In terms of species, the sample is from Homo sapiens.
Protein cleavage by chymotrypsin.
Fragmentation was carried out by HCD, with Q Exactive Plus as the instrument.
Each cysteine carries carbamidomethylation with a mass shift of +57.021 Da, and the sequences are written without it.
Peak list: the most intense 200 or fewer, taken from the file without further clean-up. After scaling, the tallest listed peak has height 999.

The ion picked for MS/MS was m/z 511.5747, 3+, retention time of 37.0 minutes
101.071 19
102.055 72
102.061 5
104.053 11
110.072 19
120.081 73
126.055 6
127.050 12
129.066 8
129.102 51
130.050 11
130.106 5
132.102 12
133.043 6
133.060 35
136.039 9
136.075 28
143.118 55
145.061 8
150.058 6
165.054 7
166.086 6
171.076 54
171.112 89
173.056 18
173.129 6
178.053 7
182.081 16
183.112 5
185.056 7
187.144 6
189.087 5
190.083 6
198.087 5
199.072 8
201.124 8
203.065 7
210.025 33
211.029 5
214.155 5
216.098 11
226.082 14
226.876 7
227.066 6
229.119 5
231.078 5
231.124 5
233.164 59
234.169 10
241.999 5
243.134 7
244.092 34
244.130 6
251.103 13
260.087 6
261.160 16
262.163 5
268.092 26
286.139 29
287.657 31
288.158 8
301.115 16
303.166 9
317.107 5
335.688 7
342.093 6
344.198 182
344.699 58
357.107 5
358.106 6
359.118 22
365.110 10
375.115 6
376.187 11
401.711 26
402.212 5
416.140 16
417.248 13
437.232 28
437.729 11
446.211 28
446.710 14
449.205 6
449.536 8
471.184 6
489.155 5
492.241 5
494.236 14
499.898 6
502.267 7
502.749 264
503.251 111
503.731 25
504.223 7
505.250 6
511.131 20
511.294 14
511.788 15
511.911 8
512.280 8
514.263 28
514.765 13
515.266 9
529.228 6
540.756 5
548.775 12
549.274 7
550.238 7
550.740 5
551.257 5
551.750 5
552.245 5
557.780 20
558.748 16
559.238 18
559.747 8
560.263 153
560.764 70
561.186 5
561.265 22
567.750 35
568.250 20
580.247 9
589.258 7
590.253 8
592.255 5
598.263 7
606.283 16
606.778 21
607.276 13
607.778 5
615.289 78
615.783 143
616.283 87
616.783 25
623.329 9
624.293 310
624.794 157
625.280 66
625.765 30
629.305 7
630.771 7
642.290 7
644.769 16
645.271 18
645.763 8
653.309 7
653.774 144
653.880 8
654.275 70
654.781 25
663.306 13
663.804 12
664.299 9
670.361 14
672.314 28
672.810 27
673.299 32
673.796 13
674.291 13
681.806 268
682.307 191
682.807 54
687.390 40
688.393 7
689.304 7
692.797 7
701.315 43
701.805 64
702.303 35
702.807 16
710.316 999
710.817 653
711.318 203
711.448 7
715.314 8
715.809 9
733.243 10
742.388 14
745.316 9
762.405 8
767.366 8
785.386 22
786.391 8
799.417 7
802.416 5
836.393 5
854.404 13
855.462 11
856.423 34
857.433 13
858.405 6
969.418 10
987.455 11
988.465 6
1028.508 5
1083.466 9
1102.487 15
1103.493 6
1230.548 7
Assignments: y1 +L at 132.10; y3 +RE at 417.25; y5 +NR at 687.39; y5++ at 344.20; y6 +N(+0.98) at 802.42; y6++ at 401.71; y7++ +A at 437.23; y8++ +M at 502.75; y9++ +D at 560.26; y10++ +Q at 624.29; y11++ +D at 681.81; y12++ +G at 710.32; b2 +LG at 171.11; b3 +D at 286.14; b5 +QD at 529.23; b12++ at 701.32; y2-H2O at 243.13; y5-NH3 at 670.36; y5-NH3++ at 335.69; y6-NH3 at 785.39; y7-NH3 at 856.42; y8-NH3 at 987.46; y8-NH3++ at 494.24; y9-NH3 at 1102.49; y9-H2O++ at 551.26; y9-NH3++ at 551.75; y10-NH3 at 1230.55; y10-H2O++ at 615.29; y10-NH3++ at 615.78; y11-NH3++ at 673.30; y12-NH3++ at 701.81; b12-NH3++ at 692.80; a2 at 143.12; internal-GD-CO at 145.06; internal-GD at 173.06; internal-DQ-CO at 216.10; internal-DQ at 244.09; internal-GDQ at 301.12; internal-DQD at 359.12; internal-GDQD at 416.14; imm Q at 101.07; imm E at 102.06; imm M at 104.05; y5++ isotope at 344.70; y6++ isotope at 402.21; y8++ isotope at 503.25; y9++ isotope at 560.76; y9++ 2nd isotope at 561.27; y10-NH3++ isotope at 616.28; y10-NH3++ 2nd isotope at 616.78; y10++ isotope at 624.79; y11-NH3++ isotope at 673.80; y11-NH3++ 2nd isotope at 674.29; y11++ isotope at 682.31; y11++ 2nd isotope at 682.81; y5 isotope at 688.39; y12-NH3++ isotope at 702.30; y12-NH3++ 2nd isotope at 702.81; y12++ isotope at 710.82; y12++ 2nd isotope at 711.32; y6-NH3 isotope at 786.39; y7-NH3 isotope at 857.43; y8-NH3 isotope at 988.47; y9-NH3 isotope at 1103.49
Hits:
1. LGDQDMAN(+0.98)NRREL (almost certain, 99%)
Mass error: -1.7 ppm
Bond coverage: 10 of 12
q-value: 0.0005
Protein: Dual specificity protein phosphatase 26 (DUSP26, Q9BV47)
Species: Homo sapiens